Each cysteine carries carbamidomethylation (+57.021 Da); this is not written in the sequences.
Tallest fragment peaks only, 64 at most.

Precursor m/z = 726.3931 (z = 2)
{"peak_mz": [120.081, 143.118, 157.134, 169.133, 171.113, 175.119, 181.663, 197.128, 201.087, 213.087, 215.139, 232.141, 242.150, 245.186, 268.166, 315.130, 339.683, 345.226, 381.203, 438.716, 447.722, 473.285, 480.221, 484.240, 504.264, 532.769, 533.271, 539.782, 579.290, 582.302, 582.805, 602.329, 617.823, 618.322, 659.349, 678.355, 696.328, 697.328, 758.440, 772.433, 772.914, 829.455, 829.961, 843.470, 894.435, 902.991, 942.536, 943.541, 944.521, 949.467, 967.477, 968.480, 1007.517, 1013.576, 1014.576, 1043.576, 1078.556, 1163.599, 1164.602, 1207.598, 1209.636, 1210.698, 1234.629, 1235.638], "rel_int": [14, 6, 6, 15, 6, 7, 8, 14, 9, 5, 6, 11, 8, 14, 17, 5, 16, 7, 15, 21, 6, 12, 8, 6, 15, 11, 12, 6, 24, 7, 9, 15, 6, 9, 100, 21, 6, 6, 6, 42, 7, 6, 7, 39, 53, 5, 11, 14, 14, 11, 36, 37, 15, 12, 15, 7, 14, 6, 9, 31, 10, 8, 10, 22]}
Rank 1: HGADVVVTDLAELL, probability 0.99
Modifications: none; Elemental formula: C64H106N16O22; Explained intensity: 28%; Bonds covered: 7 of 13; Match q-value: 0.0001; Protein match: Beta-phosphoglucomutase (Rv3400, P9WKZ7); Protein's organism: Mycobacterium tuberculosis; Stretches of unproven order: H1-V5, T8-D9
Peak identities: y_2 at 245.186, b_5 at 480.221, b_6 at 579.290, b_7 at 678.355, b_7++ at 339.683, b_9 at 894.435, b_9++ at 447.722, b_10 at 1007.517, b_10++ at 504.264, b_11 at 1078.556, b_11++ at 539.782, b_12 at 1207.598, b_8-H2O++ at 381.203, b_9-H2O++ at 438.716
Further peaks fit a co-eluting peptide: DGPDPTLSLAPVAVALGEQLGR (3+, m/z 726.06): y_1 at 175.119, y_2 at 232.141, y_3 at 345.226, y_4 at 473.285, y_5 at 602.329, y_6 at 659.349, y_7 at 772.433, y_8 at 843.470, y_9 at 942.536, b_10 at 967.477, y_10 at 1013.576, b_12 at 1163.599, b_13 at 1234.629

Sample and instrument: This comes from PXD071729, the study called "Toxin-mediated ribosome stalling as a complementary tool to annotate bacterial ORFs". Sample from Mycobacterium tuberculosis H37Rv. Digestion protease: trypsin. Spectrometer: Orbitrap Eclipse.